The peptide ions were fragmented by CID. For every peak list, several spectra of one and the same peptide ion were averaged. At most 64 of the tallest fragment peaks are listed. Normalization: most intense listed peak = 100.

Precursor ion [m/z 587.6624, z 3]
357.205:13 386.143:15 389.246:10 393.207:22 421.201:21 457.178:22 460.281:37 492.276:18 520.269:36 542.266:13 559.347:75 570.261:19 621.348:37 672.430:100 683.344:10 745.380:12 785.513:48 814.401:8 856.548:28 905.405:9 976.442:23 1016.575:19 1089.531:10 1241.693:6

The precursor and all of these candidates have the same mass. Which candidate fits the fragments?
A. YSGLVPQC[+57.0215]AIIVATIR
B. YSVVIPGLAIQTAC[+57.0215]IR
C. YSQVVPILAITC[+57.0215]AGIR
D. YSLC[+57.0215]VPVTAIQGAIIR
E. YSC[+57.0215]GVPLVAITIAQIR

Answer: A

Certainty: very high
Fragment assignments: [(672.430, "y6"), (559.347, "y5"), (785.513, "y7"), (621.348, "y11^2"), (460.281, "y4"), (520.269, "b5"), (856.548, "y8"), (976.442, "b9"), (393.207, "a4"), (457.178, "int. PQC[+57.0215]A"), (421.201, "b4"), (570.261, "int. PQC[+57.0215]AI"), (1016.575, "y9"), (492.276, "a5"), (386.143, "int. PQC[+57.0215]"), (357.205, "int. SGLV"), (745.380, "b7"), (389.246, "y3"), (1089.531, "b10"), (683.344, "int. PQC[+57.0215]AII"), (905.405, "b8"), (1241.693, "y11")]